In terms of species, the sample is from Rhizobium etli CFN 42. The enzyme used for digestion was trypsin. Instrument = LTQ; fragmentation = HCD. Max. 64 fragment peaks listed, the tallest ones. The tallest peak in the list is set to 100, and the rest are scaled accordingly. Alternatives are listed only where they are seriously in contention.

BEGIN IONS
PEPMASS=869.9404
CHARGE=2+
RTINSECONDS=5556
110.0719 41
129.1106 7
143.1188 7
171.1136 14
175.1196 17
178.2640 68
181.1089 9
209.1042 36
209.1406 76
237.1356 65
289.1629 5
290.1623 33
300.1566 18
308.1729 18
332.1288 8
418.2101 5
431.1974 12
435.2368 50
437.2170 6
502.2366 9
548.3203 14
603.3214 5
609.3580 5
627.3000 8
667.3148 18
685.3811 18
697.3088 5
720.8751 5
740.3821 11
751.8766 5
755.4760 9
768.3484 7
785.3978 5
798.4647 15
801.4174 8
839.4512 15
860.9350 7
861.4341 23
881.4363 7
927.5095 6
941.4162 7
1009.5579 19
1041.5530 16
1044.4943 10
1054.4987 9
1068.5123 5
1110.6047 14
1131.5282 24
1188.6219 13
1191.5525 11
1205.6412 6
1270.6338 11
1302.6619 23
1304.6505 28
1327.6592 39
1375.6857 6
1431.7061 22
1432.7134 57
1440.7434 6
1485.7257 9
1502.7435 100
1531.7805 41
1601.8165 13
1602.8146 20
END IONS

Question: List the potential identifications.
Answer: HVAENFNEIHLPYR, near certain, 99%

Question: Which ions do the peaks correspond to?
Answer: 110.0719 [Imm-H] | 175.1196 [y1] | 209.1406 [a2] | 237.1356 [b2] | 290.1623 [b3-H2O] | 308.1729 [b3] | 418.2101 [y3-NH3] | 435.2368 [y3] | 437.2170 [b4] | 548.3203 [y4] | 685.3811 [y5] | 751.8766 [y12^2+] | 798.4647 [y6] | 801.4174 [y13^2+] | 860.9350 [parent-H2O^2+] | 861.4341 [parent-NH3^2+] | 927.5095 [y7] | 941.4162 [b8] | 1041.5530 [y8] | 1054.4987 [b9] | 1188.6219 [y9] | 1191.5525 [b10] | 1302.6619 [y10] | 1304.6505 [b11] | 1431.7061 [y11] | 1485.7257 [y12-NH3] | 1502.7435 [y12] | 1601.8165 [y13] | 1602.8146 [y13 M+1]
Probably co-isolated: AVEIGC[+57.0215]TGIVLSNHGGR, 2+, precursor 870.45. Ions: 171.1136 [b2] | 289.1629 [y3] | 300.1566 [b3] | 627.3000 [y6] | 740.3821 [y7] | 839.4512 [y8] | 1009.5579 [y10] | 1110.6047 [y11] | 1270.6338 [y12] | 1327.6592 [y13] | 1440.7434 [y14]